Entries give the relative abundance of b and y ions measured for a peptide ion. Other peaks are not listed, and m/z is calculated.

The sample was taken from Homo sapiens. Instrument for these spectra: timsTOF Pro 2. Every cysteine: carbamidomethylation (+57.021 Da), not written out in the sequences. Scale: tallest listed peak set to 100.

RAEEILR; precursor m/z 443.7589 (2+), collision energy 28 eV
x 486.231 | h 100.00 | assignment b(4) / x 730.409 | h 66.46 | assignment y(6) / x 599.315 | h 65.77 | assignment b(5) / x 712.399 | h 39.72 | assignment b(6) / x 530.330 | h 28.08 | assignment y(4) / x 288.203 | h 26.71 | assignment y(2) / x 401.287 | h 25.34 | assignment y(3) / x 357.188 | h 23.97 | assignment b(3)
x 659.372 | h 6.85 | assignment y(5)

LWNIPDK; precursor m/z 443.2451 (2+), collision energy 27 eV
x 359.193 | h 100.00 | assignment y(3) / x 586.320 | h 43.09 | assignment y(5) / x 772.399 | h 30.44 | assignment y(6) / x 472.277 | h 23.72 | assignment y(4) / x 300.171 | h 21.74 | assignment b(2) / x 414.214 | h 19.76 | assignment b(3) / x 262.140 | h 16.99 | assignment y(2)

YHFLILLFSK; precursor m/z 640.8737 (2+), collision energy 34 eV
x 301.130 | h 100.00 | assignment b(2) / x 381.213 | h 81.01 | assignment y(3) / x 674.366 | h 72.56 | assignment b(5) / x 448.198 | h 57.76 | assignment b(3) / x 980.618 | h 42.97 | assignment y(8) / x 607.381 | h 40.14 | assignment y(5) / x 234.145 | h 34.50 | assignment y(2) / x 494.297 | h 30.98 | assignment y(4)
x 833.549 | h 30.27 | assignment y(7) / x 561.282 | h 29.57 | assignment b(4) / x 720.465 | h 19.02 | assignment y(6) / x 900.534 | h 15.49 | assignment b(7) / x 787.450 | h 7.04 | assignment b(6)

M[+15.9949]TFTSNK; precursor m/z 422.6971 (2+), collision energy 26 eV
x 449.235 | h 100.00 | assignment y(4) / x 697.352 | h 48.41 | assignment y(6) / x 348.188 | h 44.43 | assignment y(3) / x 596.304 | h 38.89 | assignment y(5) / x 261.156 | h 28.56 | assignment y(2) / x 249.090 | h 22.22 | assignment b(2) / x 396.159 | h 21.42 | assignment b(3)

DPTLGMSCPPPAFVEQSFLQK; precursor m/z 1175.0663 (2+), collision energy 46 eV
x 615.281 | h 100.00 | assignment b(6) / x 702.313 | h 49.51 | assignment b(7) / x 314.135 | h 45.63 | assignment b(3) / x 484.240 | h 26.22 | assignment b(5) / x 978.525 | h 23.30 | assignment y(8) / x 862.343 | h 22.33 | assignment b(8) / x 427.219 | h 11.65 | assignment b(4) / x 622.356 | h 10.68 | assignment y(5)

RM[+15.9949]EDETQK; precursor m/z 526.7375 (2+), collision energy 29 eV
x 548.213 | h 100.00 | assignment b(4) / x 304.144 | h 67.48 | assignment b(2) / x 376.219 | h 60.01 | assignment y(3) / x 677.256 | h 56.25 | assignment b(5) / x 906.362 | h 53.76 | assignment b(7) / x 778.304 | h 46.24 | assignment b(6) / x 505.262 | h 38.75 | assignment y(4) / x 275.171 | h 32.50 | assignment y(2)
x 433.186 | h 12.50 | assignment b(3)

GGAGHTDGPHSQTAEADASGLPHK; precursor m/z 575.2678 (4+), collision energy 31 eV
x 551.737 | h 100.00 | assignment b(12)^2 / x 481.215 | h 88.53 | assignment b(6) / x 381.224 | h 81.98 | assignment y(3) / x 702.300 | h 77.05 | assignment b(15)^2 / x 637.779 | h 72.12 | assignment b(14)^2 / x 824.426 | h 63.92 | assignment y(8) / x 823.400 | h 50.83 | assignment y(16)^2 / x 830.851 | h 45.90 | assignment b(18)^2
x 638.362 | h 44.26 | assignment y(6) / x 653.264 | h 37.70 | assignment b(8) / x 602.260 | h 16.39 | assignment b(13)^2

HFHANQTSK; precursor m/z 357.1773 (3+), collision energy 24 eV
x 393.199 | h 100.00 | assignment y(7)^2 / x 304.140 | h 75.00 | assignment b(5)^2 / x 493.231 | h 73.68 | assignment b(4) / x 335.193 | h 67.09 | assignment y(3) / x 422.194 | h 52.64 | assignment b(3) / x 289.151 | h 50.00 | assignment y(5)^2 / x 418.694 | h 50.00 | assignment b(7)^2 / x 607.274 | h 43.43 | assignment b(5)
x 577.294 | h 30.27 | assignment y(5) / x 735.332 | h 30.27 | assignment b(6) / x 285.135 | h 17.10 | assignment b(2) / x 648.331 | h 15.78 | assignment y(6) / x 234.145 | h 13.16 | assignment y(2)